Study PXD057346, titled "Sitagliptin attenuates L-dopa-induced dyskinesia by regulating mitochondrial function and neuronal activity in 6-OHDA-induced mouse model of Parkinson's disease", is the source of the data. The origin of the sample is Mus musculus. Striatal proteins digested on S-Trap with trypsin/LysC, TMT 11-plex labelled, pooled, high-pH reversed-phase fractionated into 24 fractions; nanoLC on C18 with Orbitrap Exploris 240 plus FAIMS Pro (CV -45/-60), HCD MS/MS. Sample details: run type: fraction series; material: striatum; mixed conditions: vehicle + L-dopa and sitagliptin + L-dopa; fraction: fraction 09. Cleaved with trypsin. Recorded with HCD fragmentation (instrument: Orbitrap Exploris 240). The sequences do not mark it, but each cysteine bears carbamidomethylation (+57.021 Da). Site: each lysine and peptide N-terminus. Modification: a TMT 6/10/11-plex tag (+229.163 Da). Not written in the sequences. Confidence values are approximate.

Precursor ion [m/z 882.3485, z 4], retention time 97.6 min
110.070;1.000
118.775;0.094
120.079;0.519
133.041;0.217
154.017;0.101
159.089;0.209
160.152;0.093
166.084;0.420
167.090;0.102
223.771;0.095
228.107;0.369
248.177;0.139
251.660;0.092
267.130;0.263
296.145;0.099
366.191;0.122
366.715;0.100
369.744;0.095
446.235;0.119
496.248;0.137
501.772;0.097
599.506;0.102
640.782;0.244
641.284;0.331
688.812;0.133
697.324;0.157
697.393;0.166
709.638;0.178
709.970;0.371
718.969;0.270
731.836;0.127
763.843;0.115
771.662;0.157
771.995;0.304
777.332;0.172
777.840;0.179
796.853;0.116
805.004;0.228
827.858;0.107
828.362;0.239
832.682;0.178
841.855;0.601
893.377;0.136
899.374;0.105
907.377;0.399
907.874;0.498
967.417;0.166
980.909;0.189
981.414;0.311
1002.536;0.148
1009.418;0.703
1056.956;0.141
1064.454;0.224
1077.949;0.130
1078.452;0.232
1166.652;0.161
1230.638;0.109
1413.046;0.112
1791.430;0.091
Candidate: SEERPYCEICEMFGHWATNCNDDETF [fairly high, 90%]
Modified residues: only the fixed ones
Calculated mass: 3525.4209 Da
Mass error: -15.9 ppm
Matched intensity: 59%
Bond coverage: 13 of 25
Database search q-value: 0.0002
Matched peaks:
110.070;1.000 immonium H
118.775;0.094 ?
120.079;0.519 immonium F
133.041;0.217 immonium C(cam)
154.017;0.101 ?
159.089;0.209 immonium W
160.152;0.093 ?
166.084;0.420 y1
167.090;0.102 ?
223.771;0.095 ?
228.107;0.369 ?
248.177;0.139 ?
251.660;0.092 ?
267.130;0.263 y2
296.145;0.099 ?
366.191;0.122 b4(2+)
366.715;0.100 ?
369.744;0.095 ?
446.235;0.119 b2
496.248;0.137 b6(2+)
501.772;0.097 ?
599.506;0.102 ?
640.782;0.244 b8(2+)
641.284;0.331 b8(2+)+i
688.812;0.133 b9-NH3(2+)
697.324;0.157 b9(2+)
697.393;0.166 ?
709.638;0.178 ?
709.970;0.371 ?
718.969;0.270 b15(3+)
731.836;0.127 ?
763.843;0.115 ?
771.662;0.157 ?
771.995;0.304 ?
777.332;0.172 b10(2+)
777.840;0.179 b10(2+)+i
796.853;0.116 ?
805.004;0.228 ?
827.858;0.107 ?
828.362;0.239 ?
832.682;0.178 ?
841.855;0.601 b11(2+)
893.377;0.136 ?
899.374;0.105 ?
907.377;0.399 b12(2+)
907.874;0.498 b12(2+)+i
967.417;0.166 ?
980.909;0.189 b13(2+)
981.414;0.311 b13(2+)+i
1002.536;0.148 ?
1009.418;0.703 b14(2+)
1056.956;0.141 ?
1064.454;0.224 ?
1077.949;0.130 b15(2+)
1078.452;0.232 b15(2+)+i
1166.652;0.161 ?
1230.638;0.109 ?
1413.046;0.112 ?
1791.430;0.091 ?